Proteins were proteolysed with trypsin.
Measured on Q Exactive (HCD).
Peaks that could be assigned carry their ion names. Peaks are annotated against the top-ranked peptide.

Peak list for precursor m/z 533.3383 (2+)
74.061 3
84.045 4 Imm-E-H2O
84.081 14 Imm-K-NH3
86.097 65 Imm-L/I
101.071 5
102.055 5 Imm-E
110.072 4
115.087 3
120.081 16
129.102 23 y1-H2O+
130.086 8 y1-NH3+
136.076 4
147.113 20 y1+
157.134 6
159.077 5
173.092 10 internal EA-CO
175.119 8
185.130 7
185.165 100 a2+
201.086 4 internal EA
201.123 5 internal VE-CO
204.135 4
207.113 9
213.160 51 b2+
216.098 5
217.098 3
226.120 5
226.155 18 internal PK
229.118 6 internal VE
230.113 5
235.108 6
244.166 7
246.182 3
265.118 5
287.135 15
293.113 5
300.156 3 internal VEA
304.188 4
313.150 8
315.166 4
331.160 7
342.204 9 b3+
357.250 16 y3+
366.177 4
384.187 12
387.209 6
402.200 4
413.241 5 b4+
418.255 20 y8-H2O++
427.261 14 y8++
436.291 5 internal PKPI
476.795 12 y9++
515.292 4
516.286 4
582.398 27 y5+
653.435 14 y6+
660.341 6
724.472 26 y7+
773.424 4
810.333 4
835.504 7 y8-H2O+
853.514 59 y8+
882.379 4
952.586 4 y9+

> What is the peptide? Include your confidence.
LVEAAPKPIK (prob. 99%)

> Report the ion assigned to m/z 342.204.
The m/z 342.204 peak is b3+, meaning the first 3 residues (LVE), charge 1+.